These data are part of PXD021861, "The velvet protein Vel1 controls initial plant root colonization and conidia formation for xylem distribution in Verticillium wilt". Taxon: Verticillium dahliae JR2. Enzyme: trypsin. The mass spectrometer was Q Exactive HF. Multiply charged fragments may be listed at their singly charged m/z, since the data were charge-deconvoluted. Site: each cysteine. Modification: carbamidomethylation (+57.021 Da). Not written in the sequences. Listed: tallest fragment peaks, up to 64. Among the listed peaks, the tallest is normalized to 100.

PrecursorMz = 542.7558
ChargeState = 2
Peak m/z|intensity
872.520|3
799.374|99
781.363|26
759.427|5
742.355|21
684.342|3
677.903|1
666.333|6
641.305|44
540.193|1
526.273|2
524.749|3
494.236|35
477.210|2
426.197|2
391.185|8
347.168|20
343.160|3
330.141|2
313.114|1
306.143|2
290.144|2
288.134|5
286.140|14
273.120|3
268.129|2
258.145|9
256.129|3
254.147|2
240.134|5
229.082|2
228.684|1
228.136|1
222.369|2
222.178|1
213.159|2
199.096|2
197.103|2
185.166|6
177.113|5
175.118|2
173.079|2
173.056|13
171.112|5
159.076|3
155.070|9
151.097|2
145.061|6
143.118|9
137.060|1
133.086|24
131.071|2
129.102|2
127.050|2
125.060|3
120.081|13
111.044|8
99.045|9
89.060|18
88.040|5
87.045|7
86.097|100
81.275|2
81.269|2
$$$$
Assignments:
  290.144 y2
  347.168 y3
  494.236 y4
  641.305 y5
  742.355 y6
  799.374 y7
  173.056 b2
  286.140 b3
  343.160 b4
  273.120 y2-NH3
  330.141 y3-NH3
  477.210 y4-NH3
  781.363 y7-H2O
  391.185 y7-H2O(2+)
  268.129 b3-H2O
  426.197 b5-H2O
  88.040 a1
  145.061 a2
  258.145 a3
  143.118 internal GL-CO
  159.076 internal GT
  171.112 internal GL
  228.136 internal GLG
  288.134 internal GTF-H2O
  306.143 internal GTF
  86.097 immonium L/I
  120.081 immonium F
Peptide call: DGLGTFFGRD
Estimated confidence: near certain, 99%
PTMs: none
Formula: C48H69N13O16
Calculated monoisotopic mass: 1083.4985 Da
Precursor mass error: -1.4 ppm
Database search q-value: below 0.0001
Stretches of unproven order: D1-G2, R9-D10